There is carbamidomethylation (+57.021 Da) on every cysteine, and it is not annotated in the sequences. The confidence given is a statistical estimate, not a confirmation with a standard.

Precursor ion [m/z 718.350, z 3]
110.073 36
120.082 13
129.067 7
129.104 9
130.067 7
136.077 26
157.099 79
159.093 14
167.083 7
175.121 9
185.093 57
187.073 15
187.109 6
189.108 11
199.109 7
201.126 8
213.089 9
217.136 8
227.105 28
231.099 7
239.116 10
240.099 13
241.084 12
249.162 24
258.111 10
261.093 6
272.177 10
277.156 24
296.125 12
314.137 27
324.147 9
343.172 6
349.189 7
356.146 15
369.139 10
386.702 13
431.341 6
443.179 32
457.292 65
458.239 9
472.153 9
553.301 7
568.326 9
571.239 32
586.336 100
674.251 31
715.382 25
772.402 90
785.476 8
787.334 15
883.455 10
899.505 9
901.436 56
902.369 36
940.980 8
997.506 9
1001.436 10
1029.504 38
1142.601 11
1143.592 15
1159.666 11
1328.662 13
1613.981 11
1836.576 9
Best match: CLDVVTHWIQEGEEGRPK, 90%
Modified residues: only the fixed ones | Calculated mass: 2152.0371 Da | Matched intensity: 39% | Backbone bonds with an ion: 8 of 17 | Taxon: Homo sapiens | Precursor neutral mass: 2152.028 Da | Order not shown by the fragments: C1-H7, G15-K18
Peak assignments: imm. H 110.073 | y1-H2O 129.104 | imm. W 159.093 | internal-EGR 343.172 | y6-H2O++ 349.189 | y7++ 386.702 | y4 457.292 | y5-H2O 568.326 | y5 586.336 | y6 715.382 | y7 772.402 | y8 901.436 | y9 1029.504 | y10 1142.601 | y11 1328.662

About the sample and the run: The biological material was derived from Homo sapiens. Dissociation method: HCD.